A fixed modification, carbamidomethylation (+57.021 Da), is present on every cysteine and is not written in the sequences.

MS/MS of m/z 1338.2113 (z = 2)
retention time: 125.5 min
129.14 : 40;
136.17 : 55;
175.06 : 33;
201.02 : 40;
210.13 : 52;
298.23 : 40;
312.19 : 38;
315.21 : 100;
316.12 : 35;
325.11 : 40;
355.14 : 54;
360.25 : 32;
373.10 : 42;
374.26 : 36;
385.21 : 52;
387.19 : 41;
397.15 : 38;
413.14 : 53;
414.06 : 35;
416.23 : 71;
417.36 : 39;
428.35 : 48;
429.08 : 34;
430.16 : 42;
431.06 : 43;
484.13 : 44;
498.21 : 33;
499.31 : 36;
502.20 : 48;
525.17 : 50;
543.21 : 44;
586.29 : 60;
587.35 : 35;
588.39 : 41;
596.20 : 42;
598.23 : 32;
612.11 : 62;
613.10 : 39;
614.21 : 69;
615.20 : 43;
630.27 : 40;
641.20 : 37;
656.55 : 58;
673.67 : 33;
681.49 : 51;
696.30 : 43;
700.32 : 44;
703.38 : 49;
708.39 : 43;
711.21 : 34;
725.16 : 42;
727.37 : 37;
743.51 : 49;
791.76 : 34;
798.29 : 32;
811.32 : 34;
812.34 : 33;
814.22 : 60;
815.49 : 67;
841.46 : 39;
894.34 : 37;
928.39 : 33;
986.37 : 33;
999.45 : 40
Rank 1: SLDDAQ(+0.98)IALAVINTTYASQIGLTPAK - 0.25; or SLDDAQIALAVINTTYASQ(+0.98)IGLTPAK - 0.10
Observed mass: 2674.408 Da
Peak assignments for the leading candidate:
m/z 315.21: y3
m/z 416.23: y4
m/z 586.29: y6
m/z 201.02: b2
m/z 502.20: b5
m/z 815.49: b8
m/z 928.39: b9
m/z 999.45: b10
m/z 413.14: b4-H2O
m/z 614.21: b6-NH3
m/z 798.29: b8-NH3
m/z 136.17: imm(Y)

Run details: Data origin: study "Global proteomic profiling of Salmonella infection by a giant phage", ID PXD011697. Species: Salmonella phage SPN3US. Sample details: material: cells; medium: M9CA medium with glucose. Digestion of the proteins employed trypsin. The spectra were recorded on Orbitrap Fusion Lumos. Fragment tolerance: 0.5 m/z.